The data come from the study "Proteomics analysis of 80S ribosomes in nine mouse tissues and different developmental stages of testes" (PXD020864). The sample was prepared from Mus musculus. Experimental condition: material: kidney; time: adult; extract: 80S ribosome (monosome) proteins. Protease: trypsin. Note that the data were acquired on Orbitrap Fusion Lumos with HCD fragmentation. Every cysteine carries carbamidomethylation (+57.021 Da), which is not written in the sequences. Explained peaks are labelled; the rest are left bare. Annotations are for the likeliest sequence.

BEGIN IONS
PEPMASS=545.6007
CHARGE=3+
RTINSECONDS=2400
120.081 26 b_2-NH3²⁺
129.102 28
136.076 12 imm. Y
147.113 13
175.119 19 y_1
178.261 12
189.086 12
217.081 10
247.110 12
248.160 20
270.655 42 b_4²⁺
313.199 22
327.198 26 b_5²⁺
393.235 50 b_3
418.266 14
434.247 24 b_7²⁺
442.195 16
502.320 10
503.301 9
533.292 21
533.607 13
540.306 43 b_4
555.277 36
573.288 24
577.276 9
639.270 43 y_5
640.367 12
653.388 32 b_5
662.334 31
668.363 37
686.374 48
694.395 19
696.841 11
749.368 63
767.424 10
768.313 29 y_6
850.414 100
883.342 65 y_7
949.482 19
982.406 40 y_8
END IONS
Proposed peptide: RVHFLVDEGYEDR (confidence 0.99)
PTMs: none
Formula: C72H107N21O23
Calculated mass: 1633.7849 Da
Bond coverage: 7 of 12
Order not shown by the fragments: R1-H3, G9-D12
Apparently also in the isolation window: ESKDILVTSEDGITK (3+), giving 147.11 [y_1] | 217.08 [b_2] | 248.16 [y_2] | 418.27 [y_4] | 533.29 [y_5] | 573.29 [b_5] | 662.33 [y_6] | 686.37 [b_6] | 749.37 [y_7] | 850.41 [y_8] | 949.48 [y_9]